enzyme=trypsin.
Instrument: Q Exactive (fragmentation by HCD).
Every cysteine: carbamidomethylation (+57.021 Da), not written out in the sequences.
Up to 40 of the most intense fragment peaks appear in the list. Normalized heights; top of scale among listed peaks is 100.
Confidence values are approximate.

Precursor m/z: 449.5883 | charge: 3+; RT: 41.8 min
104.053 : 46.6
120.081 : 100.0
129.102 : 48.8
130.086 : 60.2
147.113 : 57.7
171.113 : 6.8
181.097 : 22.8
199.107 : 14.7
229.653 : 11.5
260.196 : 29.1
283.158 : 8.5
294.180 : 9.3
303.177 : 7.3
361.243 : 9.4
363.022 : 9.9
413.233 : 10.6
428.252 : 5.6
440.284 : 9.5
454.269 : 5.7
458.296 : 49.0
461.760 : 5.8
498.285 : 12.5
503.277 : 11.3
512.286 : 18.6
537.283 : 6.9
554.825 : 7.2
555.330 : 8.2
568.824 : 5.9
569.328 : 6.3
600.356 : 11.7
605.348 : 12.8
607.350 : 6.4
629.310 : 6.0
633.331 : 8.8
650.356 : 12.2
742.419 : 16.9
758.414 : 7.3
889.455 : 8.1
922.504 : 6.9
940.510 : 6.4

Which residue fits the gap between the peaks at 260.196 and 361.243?
Difference 101.047, in line with threonine (T) (residue mass 101.048).

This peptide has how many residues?
A total of 11 residues.

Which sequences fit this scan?
M[+15.9949]PLRDIFPTIK
Confidence: near certain
Alternatives: -

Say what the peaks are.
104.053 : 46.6 M immonium
120.081 : 100.0 F immonium
129.102 : 48.8 y1-18
130.086 : 60.2 y1-17
147.113 : 57.7 y1
171.113 : 6.8 internal PT-28
181.097 : 22.8 b2-64
199.107 : 14.7 internal PT
229.653 : 11.5 y4^2+
260.196 : 29.1 y2
283.158 : 8.5 none
294.180 : 9.3 y5-18^2+
303.177 : 7.3 none
361.243 : 9.4 y3
363.022 : 9.9 none
413.233 : 10.6 none
428.252 : 5.6 prec-64^3+
440.284 : 9.5 y4-18
454.269 : 5.7 none
458.296 : 49.0 y4
461.760 : 5.8 none
498.285 : 12.5 none
503.277 : 11.3 none
512.286 : 18.6 none
537.283 : 6.9 none
554.825 : 7.2 none
555.330 : 8.2 none
568.824 : 5.9 none
569.328 : 6.3 none
600.356 : 11.7 y10^2+
605.348 : 12.8 none
607.350 : 6.4 none
629.310 : 6.0 b5
633.331 : 8.8 none
650.356 : 12.2 none
742.419 : 16.9 internal PLRDIF
758.414 : 7.3 none
889.455 : 8.1 b7
922.504 : 6.9 none
940.510 : 6.4 none